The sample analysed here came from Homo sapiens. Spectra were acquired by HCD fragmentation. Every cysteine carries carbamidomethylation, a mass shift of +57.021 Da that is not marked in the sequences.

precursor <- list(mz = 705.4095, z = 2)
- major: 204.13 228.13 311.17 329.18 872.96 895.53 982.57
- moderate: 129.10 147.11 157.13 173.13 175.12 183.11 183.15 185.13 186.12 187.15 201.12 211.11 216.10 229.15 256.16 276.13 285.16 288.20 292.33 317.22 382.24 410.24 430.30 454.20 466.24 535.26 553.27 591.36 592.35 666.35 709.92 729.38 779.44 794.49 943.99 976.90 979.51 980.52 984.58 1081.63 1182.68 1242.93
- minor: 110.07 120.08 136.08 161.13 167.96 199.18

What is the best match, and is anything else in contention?
LNTVSTGAHVLLGK, very strong

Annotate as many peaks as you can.
982.57 [y(10)], 228.13 [b(2)], 329.18 [b(3)], 311.17 [b(3)-H2O], 895.53 [y(9)], 204.13 [y(2)], 980.52 [b(10)], 1081.63 [y(11)], 1182.68 [y(12)], 173.13 [internal TV-CO], 129.10 [y(1)-H2O], 183.11 [internal TV-H2O], 317.22 [y(3)], 794.49 [y(8)], 410.24 [b(4)-H2O], 147.11 [y(1)], 201.12 [internal TV], 216.10 [internal NT], 211.11 [b(2)-NH3], 430.30 [y(4)], 186.12 [y(2)-H2O], 110.07 [H immonium]

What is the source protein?
Glucokinase regulatory protein (GCKR, Q14397), residues 486 to 499.

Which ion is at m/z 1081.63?
The signal at m/z 1081.63 corresponds to y(11), namely the last 11 residues (VSTGAHVLLGK), charge 1+.

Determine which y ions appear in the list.
y1, y2, y3, y4, y8, y9, y10, y11 and y12.